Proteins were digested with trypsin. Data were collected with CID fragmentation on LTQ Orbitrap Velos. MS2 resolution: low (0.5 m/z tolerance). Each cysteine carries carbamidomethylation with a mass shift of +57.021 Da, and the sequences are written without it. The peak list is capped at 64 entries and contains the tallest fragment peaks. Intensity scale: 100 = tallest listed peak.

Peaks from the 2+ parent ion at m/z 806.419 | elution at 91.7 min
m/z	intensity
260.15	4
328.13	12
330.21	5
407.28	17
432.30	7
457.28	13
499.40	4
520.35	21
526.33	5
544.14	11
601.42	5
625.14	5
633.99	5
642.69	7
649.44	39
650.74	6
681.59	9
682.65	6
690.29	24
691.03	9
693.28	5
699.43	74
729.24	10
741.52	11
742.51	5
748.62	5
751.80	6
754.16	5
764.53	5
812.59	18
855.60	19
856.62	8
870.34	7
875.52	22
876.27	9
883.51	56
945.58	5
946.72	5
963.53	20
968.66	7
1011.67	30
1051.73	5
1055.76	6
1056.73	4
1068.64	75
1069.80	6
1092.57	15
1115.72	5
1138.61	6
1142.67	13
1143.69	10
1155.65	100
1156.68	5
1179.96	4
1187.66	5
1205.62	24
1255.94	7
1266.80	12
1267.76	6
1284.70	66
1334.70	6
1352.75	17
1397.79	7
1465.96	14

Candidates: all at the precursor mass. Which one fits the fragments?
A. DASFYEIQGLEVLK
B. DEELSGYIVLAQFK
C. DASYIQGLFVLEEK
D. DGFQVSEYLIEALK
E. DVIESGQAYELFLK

(E)
Matched b and y fragment ions: 6 for A, 2 for B, 3 for C, 5 for D and 24 for E.

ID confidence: confident
Annotation: 260.15 -> y2, 407.28 -> y3, 520.35 -> y4, 649.44 -> y5, 812.59 -> y6, 883.51 -> y7, 1011.67 -> y8, 1068.64 -> y9, 1155.65 -> y10, 1284.70 -> y11, 1397.79 -> y12, 699.43 -> y12^2+, 328.13 -> b3, 457.28 -> b4, 544.14 -> b5, 601.42 -> b6, 729.24 -> b7, 963.53 -> b9, 1092.57 -> b10, 1205.62 -> b11, 1352.75 -> b12, 1465.96 -> b13, 1138.61 -> y10-17, 526.33 -> b5-18, 945.58 -> b9-18, 1187.66 -> b11-18, 1334.70 -> b12-18, 1069.80 -> y9 isotope, 1156.68 -> y10 isotope